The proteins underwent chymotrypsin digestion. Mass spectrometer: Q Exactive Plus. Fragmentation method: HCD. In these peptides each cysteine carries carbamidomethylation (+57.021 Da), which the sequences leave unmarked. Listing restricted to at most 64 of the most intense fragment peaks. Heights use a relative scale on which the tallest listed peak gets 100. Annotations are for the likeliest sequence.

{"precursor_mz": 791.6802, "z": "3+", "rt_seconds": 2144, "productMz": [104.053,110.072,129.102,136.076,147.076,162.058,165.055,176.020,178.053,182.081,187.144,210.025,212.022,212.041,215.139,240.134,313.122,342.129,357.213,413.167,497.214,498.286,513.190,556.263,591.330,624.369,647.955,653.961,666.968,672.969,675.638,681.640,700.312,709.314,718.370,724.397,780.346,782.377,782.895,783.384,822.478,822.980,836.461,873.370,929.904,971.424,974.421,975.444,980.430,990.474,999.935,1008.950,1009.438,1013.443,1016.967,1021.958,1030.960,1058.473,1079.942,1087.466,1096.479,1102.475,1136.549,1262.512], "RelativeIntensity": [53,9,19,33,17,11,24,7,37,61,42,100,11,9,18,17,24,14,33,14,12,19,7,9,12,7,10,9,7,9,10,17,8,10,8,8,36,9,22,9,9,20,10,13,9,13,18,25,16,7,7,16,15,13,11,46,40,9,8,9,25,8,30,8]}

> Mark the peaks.
182.081 y1 +Y
313.122 y2 +M
873.370 y7
974.421 y8 +T
1102.475 y9 +Q
1262.512 y10 +C
1079.942 y18^2+
215.139 b2 +TL
836.461 b8
556.263 b10^2+ +CD
700.312 b12^2+ +CQ
929.904 b16^2+
980.430 b17^2+ +T
1030.960 b18^2+ +T
1096.479 b19^2+ +M
591.330 b5-18
971.424 b17-18^2+
1021.958 b18-18^2+
1087.466 b19-18^2+
187.144 a2
104.053 immonium M
110.072 immonium H
136.076 immonium Y

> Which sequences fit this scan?
TLEKHGGICDCQTSRDTTMY (firm, 99%)

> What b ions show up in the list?
b2, b8, b10, b12, b16, b17, b18 and b19.

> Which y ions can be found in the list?
y1, y2, y7, y8, y9, y10 and y18.

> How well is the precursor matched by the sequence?
The calculated m/z comes out at 791.6804, for an error of -0.3 ppm.